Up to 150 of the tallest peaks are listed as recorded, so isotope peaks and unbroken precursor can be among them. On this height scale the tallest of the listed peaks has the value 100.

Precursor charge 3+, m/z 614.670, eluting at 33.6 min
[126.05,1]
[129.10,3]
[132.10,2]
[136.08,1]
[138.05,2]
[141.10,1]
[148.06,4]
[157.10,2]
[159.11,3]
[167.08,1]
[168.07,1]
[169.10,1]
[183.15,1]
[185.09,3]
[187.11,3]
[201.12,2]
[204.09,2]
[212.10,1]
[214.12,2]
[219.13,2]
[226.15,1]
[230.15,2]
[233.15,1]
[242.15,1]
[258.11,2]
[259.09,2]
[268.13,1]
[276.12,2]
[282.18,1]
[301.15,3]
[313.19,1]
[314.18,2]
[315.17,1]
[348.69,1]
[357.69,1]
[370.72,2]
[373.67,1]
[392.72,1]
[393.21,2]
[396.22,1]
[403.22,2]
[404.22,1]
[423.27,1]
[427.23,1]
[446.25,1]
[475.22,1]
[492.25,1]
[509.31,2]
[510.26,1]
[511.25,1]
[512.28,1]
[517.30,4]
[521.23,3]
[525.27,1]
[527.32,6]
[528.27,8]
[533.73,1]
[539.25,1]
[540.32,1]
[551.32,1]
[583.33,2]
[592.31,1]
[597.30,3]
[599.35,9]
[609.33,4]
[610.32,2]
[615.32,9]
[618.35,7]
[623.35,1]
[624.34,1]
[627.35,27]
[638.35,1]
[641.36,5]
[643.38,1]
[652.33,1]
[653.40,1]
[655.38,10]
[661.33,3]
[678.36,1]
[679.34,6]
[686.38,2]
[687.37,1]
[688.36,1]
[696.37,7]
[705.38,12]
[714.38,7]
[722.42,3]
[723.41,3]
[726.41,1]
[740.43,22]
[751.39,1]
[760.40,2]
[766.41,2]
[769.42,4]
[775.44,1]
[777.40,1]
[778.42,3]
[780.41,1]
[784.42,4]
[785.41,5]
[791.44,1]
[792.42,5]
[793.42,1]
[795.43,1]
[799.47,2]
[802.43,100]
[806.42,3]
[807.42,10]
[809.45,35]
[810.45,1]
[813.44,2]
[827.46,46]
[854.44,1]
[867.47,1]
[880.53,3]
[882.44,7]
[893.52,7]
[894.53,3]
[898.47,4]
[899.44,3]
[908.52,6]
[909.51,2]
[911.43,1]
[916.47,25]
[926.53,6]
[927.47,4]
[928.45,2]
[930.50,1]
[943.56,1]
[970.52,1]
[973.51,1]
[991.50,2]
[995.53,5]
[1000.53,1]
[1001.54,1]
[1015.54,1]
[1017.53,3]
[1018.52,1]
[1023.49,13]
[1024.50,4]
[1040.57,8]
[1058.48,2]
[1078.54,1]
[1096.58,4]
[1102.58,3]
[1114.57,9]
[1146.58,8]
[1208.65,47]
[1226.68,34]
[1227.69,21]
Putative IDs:
* SPKNTVISVNPSTKLQE, probability 0.99
Modifications: none
Formula: C79H136N22O28
Cleavages seen: 13 of 16
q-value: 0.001
Protein match: Vascular cell adhesion protein 1 (VCAM1, P19320)
Organism: Homo sapiens
Stretches of unproven order: S1-P2, T5-V6, K14-L15
Interpreted peaks: 148.06 is y1, 157.10 is b3^2+, 159.11 is internal-SV-28, 167.08 is b2-18, 169.10 is internal-SV-18, 185.09 is b2, 187.11 is internal-SV, 201.12 is internal-TV, 212.10 is internal-NP, 214.12 is b4^2+, 226.15 is internal-PK, 230.15 is internal-TK, 242.15 is internal-LQ, 258.11 is y2-18, 259.09 is y2-17, 276.12 is y2, 301.15 is internal-SVN, 313.19 is b3, 314.18 is b6^2+, 315.17 is internal-NTV, 370.72 is b7^2+, 392.72 is y7-18^2+, 393.21 is y7-17^2+, 427.23 is b4, 511.25 is b5-17, 512.28 is b10-17^2+, 517.30 is y4, 527.32 is internal-PSTKL, 540.32 is internal-PKNTV, 599.35 is a6, 609.33 is b6-18, 610.32 is b6-17, 618.35 is y5, 627.35 is b6, 653.40 is internal-PKNTVI, 655.38 is internal-PSTKLQ, 687.37 is y6-18, 688.36 is y6-17, 705.38 is y6, 722.42 is b7-18, 723.41 is b7-17, 740.43 is b7, 775.44 is b15-17^2+, 784.42 is y7-18, 785.41 is y7-17, 799.47 is a8, 802.43 is y7, 809.45 is b8-18, 810.45 is b8-18 13C, 827.46 is b8, 899.44 is y8-17, 908.52 is b9-18, 909.51 is b9-17, 916.47 is y8, 926.53 is b9, 1015.54 is y9, 1040.57 is b10, 1102.58 is y10
Probably co-isolated: LPSNERAVQTL, charge 2, m/z 614.34; its peaks: 132.10 is y1, 233.15 is y2, 867.47 is b8, 930.50 is y8, 995.53 is b9, 1017.53 is y9, 1096.58 is b10

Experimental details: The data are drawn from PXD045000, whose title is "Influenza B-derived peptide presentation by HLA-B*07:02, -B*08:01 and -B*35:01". The material is from Homo sapiens. Conditions of this sample: strain: C1R.B*07:02; material: B-lymphoblastoid cells; genotype: transfected with HLA-B*07:02; treatment: uninfected; extract: HLA class I peptides immunopurified with W6/32 antibody; fraction: pool 3. Digestion: none; peptides measured without protease treatment. Spectra were acquired on Q Exactive.